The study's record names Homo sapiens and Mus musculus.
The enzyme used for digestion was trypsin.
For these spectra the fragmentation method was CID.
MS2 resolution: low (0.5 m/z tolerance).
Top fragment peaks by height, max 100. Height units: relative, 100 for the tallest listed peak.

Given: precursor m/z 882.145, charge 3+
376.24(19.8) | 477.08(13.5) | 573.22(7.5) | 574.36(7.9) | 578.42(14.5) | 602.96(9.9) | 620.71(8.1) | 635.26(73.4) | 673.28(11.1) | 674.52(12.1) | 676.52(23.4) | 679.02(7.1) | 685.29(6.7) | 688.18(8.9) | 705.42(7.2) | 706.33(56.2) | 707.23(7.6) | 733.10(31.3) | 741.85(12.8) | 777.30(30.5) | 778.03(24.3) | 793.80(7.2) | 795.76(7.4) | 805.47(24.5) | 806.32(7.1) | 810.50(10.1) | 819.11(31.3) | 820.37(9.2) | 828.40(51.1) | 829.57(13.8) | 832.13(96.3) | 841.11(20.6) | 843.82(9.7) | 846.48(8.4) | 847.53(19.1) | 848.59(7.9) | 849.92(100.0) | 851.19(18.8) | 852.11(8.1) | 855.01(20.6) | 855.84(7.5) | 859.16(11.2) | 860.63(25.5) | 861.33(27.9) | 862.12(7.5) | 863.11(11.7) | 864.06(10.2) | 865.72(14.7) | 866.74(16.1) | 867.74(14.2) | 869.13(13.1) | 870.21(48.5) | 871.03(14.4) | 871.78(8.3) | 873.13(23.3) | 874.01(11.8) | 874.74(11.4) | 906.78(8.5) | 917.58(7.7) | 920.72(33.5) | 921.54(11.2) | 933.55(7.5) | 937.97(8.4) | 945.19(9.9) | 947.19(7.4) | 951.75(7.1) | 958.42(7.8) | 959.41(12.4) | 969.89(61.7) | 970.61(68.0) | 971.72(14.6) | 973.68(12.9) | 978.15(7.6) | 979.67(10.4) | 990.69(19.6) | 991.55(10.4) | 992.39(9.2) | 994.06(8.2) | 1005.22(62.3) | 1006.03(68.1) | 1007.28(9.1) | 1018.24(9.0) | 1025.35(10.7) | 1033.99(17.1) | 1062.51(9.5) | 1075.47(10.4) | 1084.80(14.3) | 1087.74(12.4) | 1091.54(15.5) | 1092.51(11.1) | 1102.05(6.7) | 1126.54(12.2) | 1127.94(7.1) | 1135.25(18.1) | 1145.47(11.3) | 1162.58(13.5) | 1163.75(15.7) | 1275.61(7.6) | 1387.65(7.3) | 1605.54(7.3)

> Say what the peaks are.
376.24 y1, 578.42 y3, 635.26 y4, 706.33 y5, 805.47 y6, 933.55 y7, 990.69 y8, 1091.54 y9, 1162.58 y10, 1275.61 y11, 1127.94 y20++, 574.36 b3, 673.28 b4, 810.50 b5, 741.85 b11++, 777.30 b12++, 828.40 b13++, 920.72 b15++, 969.89 b16++, 1005.22 b17++, 1033.99 b18++, 1084.80 b19++, 1135.25 b20++, 676.52 b10-H2O++, 733.10 b11-H2O++, 819.11 b13-H2O++, 847.53 b14-H2O++, 707.23 y5 13C, 806.32 y6 13C, 991.55 y8 13C, 1092.51 y9 13C

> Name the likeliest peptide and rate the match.
[TMT6plex]-C[Carbamidomethyl]LAVHPDM[Oxidation]VTIATGQVAGTTK[TMT6plex] - 0.99

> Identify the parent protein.
Echinoderm microtubule-associated protein-like 2 (Eml2, Q7TNG5, Mus musculus), residues 110 to 130.

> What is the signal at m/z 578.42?
The ion at m/z 578.42 is y3, corresponding to the last 3 residues (TTK), charge 1+.